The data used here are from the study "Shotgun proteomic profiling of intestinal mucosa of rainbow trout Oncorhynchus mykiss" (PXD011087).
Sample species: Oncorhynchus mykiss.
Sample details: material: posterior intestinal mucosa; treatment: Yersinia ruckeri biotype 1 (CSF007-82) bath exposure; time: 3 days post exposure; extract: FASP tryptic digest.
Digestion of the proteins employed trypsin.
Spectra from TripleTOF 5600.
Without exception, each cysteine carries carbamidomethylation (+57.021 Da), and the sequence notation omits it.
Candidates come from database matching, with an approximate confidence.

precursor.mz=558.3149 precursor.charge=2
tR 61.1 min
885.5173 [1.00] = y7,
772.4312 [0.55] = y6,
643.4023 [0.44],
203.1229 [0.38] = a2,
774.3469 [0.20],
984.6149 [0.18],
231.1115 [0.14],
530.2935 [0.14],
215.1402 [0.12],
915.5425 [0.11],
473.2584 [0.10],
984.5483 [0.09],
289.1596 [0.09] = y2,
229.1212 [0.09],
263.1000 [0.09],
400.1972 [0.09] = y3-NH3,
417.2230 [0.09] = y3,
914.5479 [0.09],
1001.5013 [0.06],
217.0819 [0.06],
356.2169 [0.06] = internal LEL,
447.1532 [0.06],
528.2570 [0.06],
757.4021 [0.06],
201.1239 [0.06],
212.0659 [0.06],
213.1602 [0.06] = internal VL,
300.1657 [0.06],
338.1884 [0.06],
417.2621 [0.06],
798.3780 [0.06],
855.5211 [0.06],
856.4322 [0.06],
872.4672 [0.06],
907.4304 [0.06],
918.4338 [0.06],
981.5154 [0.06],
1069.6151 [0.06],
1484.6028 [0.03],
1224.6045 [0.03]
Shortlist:
1. MVLELLQNR 95%
Mods: none
Molecular formula: C48H86N14O14S
Explained intensity: 44%
Order not fixed by the main ion series: M1-V2, E4-L6, N8-R9